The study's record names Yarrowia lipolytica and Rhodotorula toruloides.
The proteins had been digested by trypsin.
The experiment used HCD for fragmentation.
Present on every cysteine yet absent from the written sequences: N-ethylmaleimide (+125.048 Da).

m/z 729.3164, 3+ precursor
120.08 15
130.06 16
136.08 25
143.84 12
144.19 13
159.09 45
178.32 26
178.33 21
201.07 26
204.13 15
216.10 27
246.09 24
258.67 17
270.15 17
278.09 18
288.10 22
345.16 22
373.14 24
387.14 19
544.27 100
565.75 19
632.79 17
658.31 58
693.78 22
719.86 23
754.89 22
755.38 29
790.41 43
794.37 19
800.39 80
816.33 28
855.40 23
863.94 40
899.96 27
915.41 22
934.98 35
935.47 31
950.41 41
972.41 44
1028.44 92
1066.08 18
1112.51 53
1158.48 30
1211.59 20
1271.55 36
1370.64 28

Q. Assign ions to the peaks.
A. 136.08: imm(Y), 159.09: imm(W), 204.13: y2, 216.10: b3, 544.27: y5, 658.31: y6, 693.78: b13^2+, 800.39: y8, 816.33: b9, 915.41: b10, 950.41: y17^2+, 972.41: b11, 1028.44: y9, 1158.48: b12, 1271.55: y11, 1370.64: y12

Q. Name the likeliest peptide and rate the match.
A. GASADGGHYVGWCAANPNEGK
Probability: 0.99

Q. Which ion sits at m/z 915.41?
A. Peak m/z 915.41 -> b10: the first 10 residues (GASADGGHYV), charge 1+.

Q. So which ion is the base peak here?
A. Peak at m/z 544.27, assigned y5: the last 5 residues (PNEGK), charge 1+.

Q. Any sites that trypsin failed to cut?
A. None were missed.